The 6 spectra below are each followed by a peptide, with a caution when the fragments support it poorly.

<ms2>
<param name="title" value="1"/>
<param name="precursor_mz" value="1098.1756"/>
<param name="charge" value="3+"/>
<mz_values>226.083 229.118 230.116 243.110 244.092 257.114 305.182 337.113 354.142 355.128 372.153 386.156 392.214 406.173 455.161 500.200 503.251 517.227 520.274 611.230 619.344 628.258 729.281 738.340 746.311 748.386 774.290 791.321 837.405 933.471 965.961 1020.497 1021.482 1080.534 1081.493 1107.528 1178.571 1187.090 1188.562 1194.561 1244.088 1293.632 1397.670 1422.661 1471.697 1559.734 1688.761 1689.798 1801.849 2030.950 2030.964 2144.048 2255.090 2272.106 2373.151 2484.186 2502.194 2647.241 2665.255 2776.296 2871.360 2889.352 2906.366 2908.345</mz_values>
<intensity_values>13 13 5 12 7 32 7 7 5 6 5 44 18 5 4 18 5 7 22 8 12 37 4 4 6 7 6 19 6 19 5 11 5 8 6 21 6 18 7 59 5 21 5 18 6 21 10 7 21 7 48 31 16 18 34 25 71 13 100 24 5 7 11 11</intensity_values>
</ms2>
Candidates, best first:
  (+27.99)-DIENQYETQITQIEHEVSSSGQEVQSSAK, probability 85%
Error: +1.1 ppm
Protein's organism: Homo sapiens
Precursor neutral mass: 3291.505 Da
Order not shown by the fragments: D1-I2, T11-Q12, G21-Q22, S27-K29
Annotated peaks:
| m/z | ion |
|---|---|
| 226.083 | internal EN-H2O |
| 229.118 | a2 |
| 230.116 | internal TQ |
| 243.110 | internal NQ |
| 244.092 | internal EN |
| 257.114 | b2 |
| 305.182 | y3 |
| 354.142 | internal ENQ-H2O |
| 372.153 | internal ENQ |
| 386.156 | b3 |
| 392.214 | y4 |
| 406.173 | internal NQY |
| 500.200 | b4 |
| 503.251 | y5-NH3 |
| 520.274 | y5 |
| 611.230 | b5-NH3 |
| 619.344 | y6 |
| 628.258 | b5 |
| 748.386 | y7 |
| 774.290 | b6-NH3 |
| 791.321 | b6 |
| 933.471 | y9 |
| 1020.497 | y10 |
| 1107.528 | y11 |
| 1178.571 | y22-NH3^2+ |
| 1187.090 | y22^2+ |
| 1194.561 | y12 |
| 1293.632 | y13 |
| 1422.661 | y14 |
| 1559.734 | y15 |
| 1688.761 | y16 |
| 1801.849 | y17 |
| 2030.964 | y19 |
| 2144.048 | y20 |
| 2255.090 | y21-NH3 |
| 2272.106 | y21 |
| 2373.151 | y22 |
| 2484.186 | y23-H2O |
| 2502.194 | y23 |
| 2647.241 | y24-H2O |
| 2665.255 | y24 |
| 2776.296 | y25-NH3 |
| 2889.352 | y26-H2O |

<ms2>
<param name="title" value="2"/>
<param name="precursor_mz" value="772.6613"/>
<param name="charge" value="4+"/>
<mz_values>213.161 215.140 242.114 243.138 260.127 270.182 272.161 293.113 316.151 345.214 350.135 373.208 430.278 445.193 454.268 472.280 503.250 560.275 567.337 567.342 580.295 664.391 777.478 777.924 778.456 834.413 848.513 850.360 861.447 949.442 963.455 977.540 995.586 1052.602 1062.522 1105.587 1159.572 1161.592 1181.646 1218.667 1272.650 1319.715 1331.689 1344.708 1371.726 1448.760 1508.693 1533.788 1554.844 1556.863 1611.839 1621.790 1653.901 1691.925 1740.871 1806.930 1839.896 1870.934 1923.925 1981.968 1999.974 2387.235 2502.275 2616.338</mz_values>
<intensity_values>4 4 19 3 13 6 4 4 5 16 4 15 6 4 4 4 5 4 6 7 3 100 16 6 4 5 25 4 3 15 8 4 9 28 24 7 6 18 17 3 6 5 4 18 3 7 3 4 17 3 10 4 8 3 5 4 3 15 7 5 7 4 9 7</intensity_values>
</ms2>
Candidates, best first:
  TTGIVLDS(-18.01)GDGVTHVVPIYEGFALPHAIAR, probability 15%
  TTGIVLDSGD(-18.01)GVTHVVPIYEGFALPHAIAR, probability 10%
  TTGIVLD(-18.01)SGDGVTHVVPIYEGFALPHAIAR, probability 10%
Precursor neutral mass: 3086.616 Da
Annotated peaks, taking the likeliest candidate:
| m/z | ion |
|---|---|
| 213.161 | internal IV |
| 242.114 | b3-H2O |
| 260.127 | b3 |
| 270.182 | internal GIV |
| 272.161 | internal TGI |
| 293.113 | internal YE |
| 345.214 | a4 |
| 350.135 | internal YEG |
| 373.208 | b4 |
| 430.278 | y4 |
| 454.268 | b5-H2O |
| 472.280 | b5 |
| 503.250 | internal PIYE |
| 560.275 | internal PIYEG |
| 567.337 | y5 |
| 664.391 | y6 |
| 777.478 | y7 |
| 777.924 | y14^2+ |
| 848.513 | y8 |
| 995.586 | y9 |
| 1052.602 | y10 |
| 1181.646 | y11 |
| 1344.708 | y12 |
| 1533.788 | b16 |
| 1554.844 | y14 |
| 1653.901 | y15 |
| 2616.338 | y25 |

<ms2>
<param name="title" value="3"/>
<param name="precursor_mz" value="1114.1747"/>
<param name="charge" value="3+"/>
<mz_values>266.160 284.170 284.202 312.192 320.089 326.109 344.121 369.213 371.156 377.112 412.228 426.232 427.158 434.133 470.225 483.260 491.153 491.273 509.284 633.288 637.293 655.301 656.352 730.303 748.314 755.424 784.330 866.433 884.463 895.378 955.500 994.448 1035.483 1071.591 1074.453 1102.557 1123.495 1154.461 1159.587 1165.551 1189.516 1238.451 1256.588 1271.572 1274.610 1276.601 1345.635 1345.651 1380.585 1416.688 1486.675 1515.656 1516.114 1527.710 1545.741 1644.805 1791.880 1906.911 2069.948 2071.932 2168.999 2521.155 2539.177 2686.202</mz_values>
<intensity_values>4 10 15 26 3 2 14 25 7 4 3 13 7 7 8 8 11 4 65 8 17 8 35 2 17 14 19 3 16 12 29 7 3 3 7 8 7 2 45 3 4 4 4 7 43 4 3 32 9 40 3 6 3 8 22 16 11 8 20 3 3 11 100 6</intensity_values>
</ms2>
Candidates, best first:
  (+27.99)-LGLGGGGDM(+15.99)PGSEVYDFVEAADGFAEVFPQHK, probability 90%
Error: -0.2 ppm
Protein's organism: Sordaria macrospora
Precursor neutral mass: 3339.502 Da
Order not shown by the fragments: L1-L3, G7-D8, P10-E13, H31-K32
Annotated peaks:
| m/z | ion |
|---|---|
| 266.160 | y2-H2O |
| 284.170 | y2 |
| 284.202 | a3 |
| 312.192 | b3 |
| 320.089 | internal GDM(+15.99) |
| 369.213 | b4 |
| 371.156 | internal PGSE |
| 377.112 | internal GGDM(+15.99) |
| 412.228 | y3 |
| 426.232 | b5 |
| 470.225 | internal PGSEV |
| 483.260 | b6 |
| 491.273 | y4-H2O |
| 509.284 | y4 |
| 633.288 | internal PGSEVY |
| 637.293 | b8-H2O |
| 655.301 | b8 |
| 656.352 | y5 |
| 755.424 | y6 |
| 784.330 | b9-H2O |
| 884.463 | y7 |
| 955.500 | y8 |
| 1035.483 | y18^2+ |
| 1102.557 | y9 |
| 1154.461 | b13-H2O |
| 1159.587 | y10 |
| 1256.588 | y11-H2O |
| 1271.572 | b14 |
| 1274.610 | y11 |
| 1345.651 | y12 |
| 1416.688 | y13 |
| 1486.675 | y28^2+ |
| 1527.710 | y14-H2O |
| 1545.741 | y14 |
| 1644.805 | y15 |
| 1791.880 | y16 |
| 1906.911 | y17 |
| 2069.948 | y18 |
| 2168.999 | y19 |
| 2521.155 | y23-H2O |
| 2539.177 | y23 |
| 2686.202 | y24 |

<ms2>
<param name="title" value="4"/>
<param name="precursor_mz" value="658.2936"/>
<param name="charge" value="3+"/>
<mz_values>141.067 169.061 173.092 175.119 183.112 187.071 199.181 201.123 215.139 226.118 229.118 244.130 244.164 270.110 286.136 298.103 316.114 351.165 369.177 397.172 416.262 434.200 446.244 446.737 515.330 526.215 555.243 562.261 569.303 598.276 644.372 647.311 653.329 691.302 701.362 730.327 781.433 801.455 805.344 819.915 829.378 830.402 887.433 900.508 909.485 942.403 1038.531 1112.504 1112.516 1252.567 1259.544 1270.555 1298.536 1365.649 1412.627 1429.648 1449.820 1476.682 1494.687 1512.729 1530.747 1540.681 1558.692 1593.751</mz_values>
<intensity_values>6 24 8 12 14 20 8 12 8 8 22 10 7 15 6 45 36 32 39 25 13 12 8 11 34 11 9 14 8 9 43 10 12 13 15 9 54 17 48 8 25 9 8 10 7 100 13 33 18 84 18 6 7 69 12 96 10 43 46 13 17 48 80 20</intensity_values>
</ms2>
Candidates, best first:
  EGEVEIGM(+15.99)GIHNEQGS(+27.99)SR, probability 45%
  EGEVEIGM(+15.99)GIHNEQGSS(+27.99)R, probability 45%
Protein's organism: Sordaria macrospora
Precursor neutral mass: 1971.859 Da
Annotated peaks, taking the likeliest candidate:
| m/z | ion |
|---|---|
| 169.061 | b2-H2O |
| 175.119 | y1 |
| 187.071 | b2 |
| 201.123 | internal EV-CO |
| 229.118 | internal EV |
| 298.103 | b3-H2O |
| 316.114 | b3 |
| 397.172 | b4-H2O |
| 434.200 | y4 |
| 526.215 | b5-H2O |
| 562.261 | y5 |
| 691.302 | y6 |
| 805.344 | y7 |
| 829.378 | y15^2+ |
| 942.403 | y8 |
| 1112.504 | y10 |
| 1252.567 | y12-CH4SO |
| 1259.544 | y11 |
| 1365.649 | y13-CH4SO |
| 1412.627 | y13-NH3 |
| 1429.648 | y13 |
| 1494.687 | y14-CH4SO |
| 1540.681 | y14-H2O |
| 1558.692 | y14 |

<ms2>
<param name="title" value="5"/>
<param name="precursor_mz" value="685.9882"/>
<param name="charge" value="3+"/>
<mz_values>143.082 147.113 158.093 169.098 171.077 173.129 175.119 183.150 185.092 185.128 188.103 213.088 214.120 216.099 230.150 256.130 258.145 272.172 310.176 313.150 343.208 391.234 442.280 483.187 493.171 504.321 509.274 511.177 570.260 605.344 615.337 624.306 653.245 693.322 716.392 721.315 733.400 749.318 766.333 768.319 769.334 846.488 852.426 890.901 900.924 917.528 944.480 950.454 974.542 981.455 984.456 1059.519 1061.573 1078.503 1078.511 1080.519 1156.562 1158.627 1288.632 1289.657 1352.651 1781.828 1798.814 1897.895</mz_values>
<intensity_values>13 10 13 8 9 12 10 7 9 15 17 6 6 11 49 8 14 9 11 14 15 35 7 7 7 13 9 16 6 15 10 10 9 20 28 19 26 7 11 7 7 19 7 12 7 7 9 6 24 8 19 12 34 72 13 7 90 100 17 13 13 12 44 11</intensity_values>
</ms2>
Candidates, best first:
  (+57.02)-TVEEDHPIPEEVDQAYK, probability 70%
Precursor neutral mass: 2054.943 Da
Annotated peaks:
| m/z | ion |
|---|---|
| 147.113 | y1 |
| 230.150 | a2 |
| 258.145 | b2 |
| 310.176 | y2 |
| 509.274 | y4 |
| 511.177 | internal EEDH |
| 624.306 | y5 |
| 768.319 | b6 |
| 852.426 | y7 |
| 890.901 | y15-H2O^2+ |
| 981.455 | y8 |
| 1078.503 | y9 |
| 1288.632 | y11 |
| 1798.814 | y15 |
| 1897.895 | y16 |

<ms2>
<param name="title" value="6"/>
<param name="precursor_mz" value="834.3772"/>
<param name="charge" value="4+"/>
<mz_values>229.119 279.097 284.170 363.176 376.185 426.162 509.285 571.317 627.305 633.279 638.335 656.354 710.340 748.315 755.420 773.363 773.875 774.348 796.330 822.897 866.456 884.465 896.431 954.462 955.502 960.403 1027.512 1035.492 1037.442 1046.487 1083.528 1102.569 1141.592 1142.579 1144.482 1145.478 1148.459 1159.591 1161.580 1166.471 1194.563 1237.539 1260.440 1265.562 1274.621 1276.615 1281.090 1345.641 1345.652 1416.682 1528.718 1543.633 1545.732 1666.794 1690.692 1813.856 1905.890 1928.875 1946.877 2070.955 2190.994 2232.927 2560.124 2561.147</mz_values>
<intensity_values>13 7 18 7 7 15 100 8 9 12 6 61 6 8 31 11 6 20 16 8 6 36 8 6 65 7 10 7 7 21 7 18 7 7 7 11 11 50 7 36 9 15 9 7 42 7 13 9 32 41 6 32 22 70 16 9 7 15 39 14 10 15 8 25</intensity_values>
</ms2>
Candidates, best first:
  LGLGGGGDM(+15.99)PGSEVYDFVEAADGFAEVFPQHK with a sodium ion in place of a proton (+21.982 Da) (unlocalised), probability 90%
Protein's organism: Sordaria macrospora
Precursor neutral mass: 3333.480 Da
Annotated peaks:
| m/z | ion |
|---|---|
| 229.119 | internal EV |
| 284.170 | y2 |
| 363.176 | internal PQH |
| 376.185 | internal FVE |
| 509.285 | y4 |
| 627.305 | b8 |
| 656.354 | y5 |
| 755.420 | y6 |
| 773.363 | y14^2+ |
| 774.348 | b9 |
| 822.897 | y15^2+ |
| 866.456 | y7-H2O |
| 884.465 | y7 |
| 896.431 | y16^2+ |
| 955.502 | y8 |
| 1046.487 | y18^2+ |
| 1102.569 | y9 |
| 1141.592 | y10-H2O |
| 1142.579 | y10-NH3 |
| 1144.482 | b13 |
| 1159.591 | y10 |
| 1274.621 | y11 |
| 1281.090 | y23^2+ |
| 1345.652 | y12 |
| 1416.682 | y13 |
| 1528.718 | y14-NH3 |
| 1543.633 | b16 |
| 1545.732 | y14 |
| 1690.692 | b17 |
| 1928.875 | y17 |
| 2190.994 | y19 |
| 2232.927 | b23 |
| 2561.147 | y23 |

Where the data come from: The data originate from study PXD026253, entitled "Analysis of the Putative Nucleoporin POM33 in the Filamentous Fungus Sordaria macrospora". Source organism: Sordaria macrospora. The study asks which proteins interact with the putative nucleoporin POM33 in Sordaria macrospora, and whether it anchors the STRIPAK complex. TagRFP-T pulldowns from a POM33-TagRFP-T complemented deletion strain were compared with a free TagRFP-T control strain, with three biological replicates in two independent experiments, followed by label-free quantification. The sample was digested using trypsin. Mass spectrometer used: Q Exactive HF. Processing: isotope clusters collapsed and converted to charge 1; other peaks left as measured.